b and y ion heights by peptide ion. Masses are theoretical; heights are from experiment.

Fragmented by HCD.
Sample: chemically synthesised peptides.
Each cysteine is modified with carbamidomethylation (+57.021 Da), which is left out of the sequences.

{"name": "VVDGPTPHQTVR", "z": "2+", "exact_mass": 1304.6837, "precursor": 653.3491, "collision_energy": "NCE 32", "peakList": [[175.119, 14, "y1+"], [199.144, 29, "b2+"], [274.187, 4, "y2+"], [314.171, 10, "b3+"], [369.206, 39, "y6++"], [371.193, 3, "b4+"], [375.235, 11, "y3+"], [419.730, 4, "y7++"], [468.257, 10, "y8++"], [496.767, 100, "y9++"], [503.294, 16, "y4+"], [554.281, 39, "y10++"], [569.293, 4, "b6+"], [603.815, 26, "y11++"], [640.353, 13, "y5+"], [737.405, 95, "y6+"], [803.405, 4, "b8+"], [838.453, 15, "y7+"], [931.463, 3, "b9+"], [935.506, 33, "y8+"], [992.527, 43, "y9+"], [1107.554, 76, "y10+"], [1206.623, 4, "y11+"]]}

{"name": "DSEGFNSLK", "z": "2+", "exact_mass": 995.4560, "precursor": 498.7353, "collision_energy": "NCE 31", "peakList": [[147.113, 14, "y1+"], [203.066, 27, "b2+"], [260.197, 8, "y2+"], [332.109, 1, "b3+"], [347.229, 15, "y3+"], [389.130, 2, "b4+"], [461.272, 18, "y4+"], [608.340, 16, "y5+"], [665.362, 100, "y6+"], [794.404, 45, "y7+"], [881.436, 2, "y8+"]]}

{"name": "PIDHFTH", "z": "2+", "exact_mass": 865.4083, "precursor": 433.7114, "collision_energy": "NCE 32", "peakList": [[156.077, 100, "y1+"], [211.144, 12, "b2+"], [257.124, 33, "y2+"], [271.130, 8, "y4++"], [326.171, 21, "b3+"], [328.643, 8, "y5++"], [385.185, 10, "y6++"], [404.193, 30, "y3+"], [463.230, 12, "b4+"], [541.252, 25, "y4+"], [610.298, 10, "b5+"], [656.279, 46, "y5+"], [769.363, 21, "y6+"]]}

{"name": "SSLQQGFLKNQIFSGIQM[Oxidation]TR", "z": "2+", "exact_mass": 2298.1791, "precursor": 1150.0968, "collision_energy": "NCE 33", "peakList": [[175.071, 9, "b2+"], [175.119, 40, "y1+"], [276.167, 25, "y2+"], [288.155, 27, "b3+"], [416.214, 55, "b4+"], [423.202, 9, "y3+"], [544.273, 35, "b5+"], [551.261, 40, "y4+"], [601.294, 35, "b6+"], [721.366, 42, "y6+"], [748.362, 42, "b7+"], [776.419, 9, "y13++"], [808.398, 76, "y7+"], [861.446, 38, "b8+"], [878.464, 15, "y15++"], [942.493, 11, "y16++"], [955.467, 100, "y8+"], [1006.523, 35, "y17++"], [1068.551, 55, "y9+"], [1103.584, 29, "b10+"], [1196.609, 44, "y10+"], [1231.643, 16, "b11+"], [1310.652, 84, "y11+"], [1344.727, 11, "b12+"], [1438.747, 33, "y12+"], [1551.831, 27, "y13+"]]}

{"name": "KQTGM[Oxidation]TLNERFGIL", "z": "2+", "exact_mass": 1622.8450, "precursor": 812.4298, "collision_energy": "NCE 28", "peakList": [[132.102, 5, "y1+"], [245.186, 4, "y2+"], [257.161, 37, "b2+"], [358.208, 22, "b3+"], [415.230, 6, "b4+"], [449.276, 6, "y4+"], [562.265, 10, "b5+"], [588.296, 14, "b10++"], [605.377, 27, "y5+"], [661.830, 9, "b11++"], [663.313, 9, "b6+"], [684.353, 4, "y12++"], [690.340, 22, "b12++"], [734.420, 19, "y6+"], [746.882, 100, "b13++"], [748.382, 36, "y13++"], [776.397, 12, "b7+"], [848.462, 53, "y7+"], [890.440, 5, "b8+"], [961.547, 35, "y8+"], [1019.483, 6, "b9+"], [1062.594, 45, "y9+"], [1209.630, 5, "y10+"], [1266.651, 24, "y11+"], [1367.699, 67, "y12+"], [1495.757, 13, "y13+"]]}

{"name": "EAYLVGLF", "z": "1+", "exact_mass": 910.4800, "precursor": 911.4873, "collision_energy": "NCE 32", "peakList": [[166.086, 5, "y1+"], [201.087, 25, "b2+"], [279.170, 7, "y2+"], [336.192, 3, "y3+"], [364.150, 100, "b3+"], [477.234, 33, "b4+"], [576.303, 5, "b5+"], [633.324, 11, "b6+"]]}

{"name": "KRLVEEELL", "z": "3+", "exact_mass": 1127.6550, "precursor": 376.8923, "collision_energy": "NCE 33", "peakList": [[132.102, 100, "y1+"], [245.186, 4, "y2+"], [249.182, 2, "b4++"], [285.203, 6, "b2+"], [313.703, 5, "b5++"], [378.224, 21, "b6++"], [398.287, 4, "b3+"], [442.745, 28, "b7++"], [497.356, 13, "b4+"], [499.287, 2, "b8++"], [626.398, 23, "b5+"], [755.441, 32, "b6+"], [884.484, 44, "b7+"]]}

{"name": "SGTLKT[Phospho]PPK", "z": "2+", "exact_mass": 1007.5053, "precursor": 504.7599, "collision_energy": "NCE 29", "peakList": [[145.061, 5, "b2+"], [147.113, 11, "y1+"], [244.166, 21, "y2+"], [246.108, 18, "b3+"], [341.218, 100, "y3+"], [359.193, 12, "b4+"], [382.209, 5, "y6++"], [432.733, 12, "y7++"], [461.244, 9, "y8++"], [487.287, 5, "b5+"], [522.232, 6, "y4+"], [650.327, 21, "y5+"], [668.302, 17, "b6+"], [763.411, 13, "y6+"], [765.354, 4, "b7+"], [864.459, 4, "y7+"]]}

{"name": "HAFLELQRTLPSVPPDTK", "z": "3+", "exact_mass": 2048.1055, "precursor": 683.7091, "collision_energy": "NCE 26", "peakList": [[147.113, 15, "y1+"], [209.103, 54, "b2+"], [248.160, 54, "y2+"], [356.172, 11, "b3+"], [420.727, 7, "y8++"], [460.240, 7, "y4+"], [469.256, 3, "b4+"], [548.799, 8, "b9++"], [557.293, 57, "y5+"], [598.298, 5, "b5+"], [605.341, 46, "b10++"], [605.843, 18, "y11++"], [653.867, 7, "b11++"], [656.361, 3, "y6+"], [669.872, 7, "y12++"], [697.383, 21, "b12++"], [726.414, 10, "y13++"], [743.393, 3, "y7+"], [746.917, 30, "b13++"], [790.936, 11, "y14++"], [795.444, 5, "b14++"], [840.446, 26, "y8+"], [847.478, 20, "y15++"], [901.483, 34, "b16++"], [921.012, 100, "y16++"], [952.007, 3, "b17++"], [956.531, 46, "y17++"], [1209.674, 13, "b10+"], [1210.679, 5, "y11+"], [1492.827, 8, "b13+"]]}

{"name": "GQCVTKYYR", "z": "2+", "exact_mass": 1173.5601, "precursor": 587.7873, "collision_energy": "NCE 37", "peakList": [[175.119, 24, "y1+"], [186.087, 48, "b2+"], [338.182, 15, "y2+"], [346.118, 31, "b3+"], [365.698, 3, "y5++"], [415.232, 2, "y6++"], [495.247, 19, "y7++"], [501.246, 33, "y3+"], [629.341, 32, "y4+"], [730.388, 100, "y5+"], [829.457, 47, "y6+"], [989.487, 71, "y7+"]]}

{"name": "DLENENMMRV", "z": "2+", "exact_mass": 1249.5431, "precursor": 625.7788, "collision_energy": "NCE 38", "peakList": [[118.086, 3, "y1+"], [229.118, 52, "b2+"], [274.187, 37, "y2+"], [405.228, 34, "y3+"], [536.268, 39, "y4+"], [650.311, 76, "y5+"], [779.354, 52, "y6+"], [893.397, 100, "y7+"], [1022.439, 76, "y8+"]]}

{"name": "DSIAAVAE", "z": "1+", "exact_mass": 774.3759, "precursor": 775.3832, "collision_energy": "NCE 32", "peakList": [[148.060, 8, "y1+"], [203.066, 8, "b2+"], [219.098, 31, "y2+"], [316.150, 53, "b3+"], [387.187, 100, "b4+"], [458.225, 95, "b5+"], [557.293, 20, "b6+"]]}

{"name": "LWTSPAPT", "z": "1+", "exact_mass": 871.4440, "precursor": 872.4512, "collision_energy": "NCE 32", "peakList": [[217.118, 100, "y2+"], [288.155, 4, "y3+"], [300.171, 22, "b2+"], [385.208, 30, "y4+"], [401.218, 10, "b3+"], [472.240, 10, "y5+"], [488.250, 4, "b4+"], [656.340, 5, "b6+"]]}

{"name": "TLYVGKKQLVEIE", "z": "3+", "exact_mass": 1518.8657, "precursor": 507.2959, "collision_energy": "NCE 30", "peakList": [[148.060, 100, "y1+"], [215.139, 76, "b2+"], [261.145, 24, "y2+"], [378.202, 31, "b3+"], [390.187, 3, "y3+"], [477.271, 5, "b4+"], [516.316, 4, "b9++"], [522.308, 8, "y9++"], [565.850, 19, "b10++"], [571.843, 8, "y10++"], [630.372, 15, "b11++"], [653.374, 46, "y11++"], [686.914, 5, "b12++"], [709.916, 5, "y12++"], [1031.625, 2, "b9+"], [1043.609, 6, "y9+"]]}